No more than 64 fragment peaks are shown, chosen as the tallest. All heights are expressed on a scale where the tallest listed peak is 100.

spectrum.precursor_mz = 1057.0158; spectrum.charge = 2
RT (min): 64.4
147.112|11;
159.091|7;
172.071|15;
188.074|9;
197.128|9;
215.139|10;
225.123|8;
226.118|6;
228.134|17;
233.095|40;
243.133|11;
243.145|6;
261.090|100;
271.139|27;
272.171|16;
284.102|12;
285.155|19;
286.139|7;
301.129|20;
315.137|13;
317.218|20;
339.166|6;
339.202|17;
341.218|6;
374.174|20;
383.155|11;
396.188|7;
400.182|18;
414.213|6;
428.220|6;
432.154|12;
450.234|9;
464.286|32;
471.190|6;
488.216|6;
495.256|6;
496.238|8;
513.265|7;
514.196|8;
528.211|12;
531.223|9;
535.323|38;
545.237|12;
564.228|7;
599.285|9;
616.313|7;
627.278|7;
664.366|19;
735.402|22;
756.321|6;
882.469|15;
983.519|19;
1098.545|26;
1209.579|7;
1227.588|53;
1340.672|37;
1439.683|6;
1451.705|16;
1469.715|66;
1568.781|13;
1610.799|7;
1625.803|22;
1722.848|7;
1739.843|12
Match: MEINGVEIEDTFAEAFGIK
Confidence: confident
Chemical formula: C94H145N21O32S | Bonds covered: 16 of 18 | Species: Methanothermobacter thermautotrophicus
What each peak is:
147.112,y1
317.218,y3
464.286,y4
535.323,y5
664.366,y6
735.402,y7
882.469,y8
983.519,y9
1098.545,y10
1227.588,y11
1340.672,y12
1469.715,y13
1568.781,y14
1625.803,y15
1739.843,y16
261.090,b2
374.174,b3
488.216,b4
545.237,b5
1209.579,y11-H2O
1451.705,y13-H2O
471.190,b4-NH3
528.211,b5-NH3
627.278,b6-NH3
756.321,b7-NH3
233.095,a2
172.071,int(NG)
215.139,int(EI-CO)
225.123,int(EI-H2O)
228.134,int(IN)
243.133,int(EI)
271.139,int(NGV)
285.155,int(ING)
286.139,int(GVE)
400.182,int(NGVE)

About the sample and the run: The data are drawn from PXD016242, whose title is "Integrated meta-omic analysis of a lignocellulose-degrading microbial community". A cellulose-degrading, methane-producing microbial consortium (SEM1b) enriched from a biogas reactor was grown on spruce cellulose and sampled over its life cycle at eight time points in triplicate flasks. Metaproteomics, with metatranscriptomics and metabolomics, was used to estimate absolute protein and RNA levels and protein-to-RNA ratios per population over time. Sample details: organism: SEM1b microbial consortium (Ruminiclostridium thermocellum, Coprothermobacter proteolyticus, Methanothermobacter thermautotrophicus and others); material: cells from culture; medium: spruce cellulose medium; time: 13 h. The digesting enzyme was trypsin. Instrument and fragmentation method: Q Exactive, HCD.